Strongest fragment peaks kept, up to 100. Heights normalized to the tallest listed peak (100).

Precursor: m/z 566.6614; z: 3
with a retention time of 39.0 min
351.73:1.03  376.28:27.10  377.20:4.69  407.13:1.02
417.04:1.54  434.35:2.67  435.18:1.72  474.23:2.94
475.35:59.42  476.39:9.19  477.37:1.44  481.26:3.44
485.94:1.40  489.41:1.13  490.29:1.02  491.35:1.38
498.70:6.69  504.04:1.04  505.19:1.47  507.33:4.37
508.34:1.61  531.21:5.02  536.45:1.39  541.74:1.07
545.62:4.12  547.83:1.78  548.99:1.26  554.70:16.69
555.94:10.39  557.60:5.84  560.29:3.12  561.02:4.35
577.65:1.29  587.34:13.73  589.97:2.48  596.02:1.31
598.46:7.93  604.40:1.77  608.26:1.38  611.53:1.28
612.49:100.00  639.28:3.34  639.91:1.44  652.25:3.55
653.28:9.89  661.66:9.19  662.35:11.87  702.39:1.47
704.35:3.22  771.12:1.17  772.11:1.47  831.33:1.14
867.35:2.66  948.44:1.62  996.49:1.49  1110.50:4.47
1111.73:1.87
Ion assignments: b8++ = 612.49, y2+ = 475.35, y1+ = 376.28, b9-H2O++ or b9-NH3++ = 653.28, y2+ iso1 = 476.39, b9++ or y9-H2O++ = 661.66, b6++ = 498.70, y1+ iso1 = 377.20, b7+ = 1110.50, b4+ = 704.35, b5++ = 434.35, b5+ = 867.35
Candidate: (+229.16)-QAQFYENIVK(+229.16) 0.98
Chemical formula: C73[13C]8H126N16[15N]2O21
Monoisotopic mass: 1696.9554 Da
Error: +4.1 ppm
Backbone bonds with an ion: 6 of 9
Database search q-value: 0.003
Protein: Dedicator of cytokinesis protein 1 (DOCK1, Q14185)
Position in protein: 1321-1330
Taxon: Homo sapiens
Measured neutral mass: 1696.962 Da
Residues whose order the peaks leave open: Q1-F4

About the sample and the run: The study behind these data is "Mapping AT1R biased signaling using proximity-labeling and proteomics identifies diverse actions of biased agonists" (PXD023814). Material from Homo sapiens was analysed. Experimental condition: material: cells (streptavidin-enriched proximity-labeled proteins); genotype: doxycycline-inducible AT1R-APEX overexpression; extract: biotin-streptavidin enrichment; method: TMT multiplexed labeling, Orbitrap. For digestion, trypsin was used. The method of fragmentation was CID. Fragment tolerance: 0.5 m/z.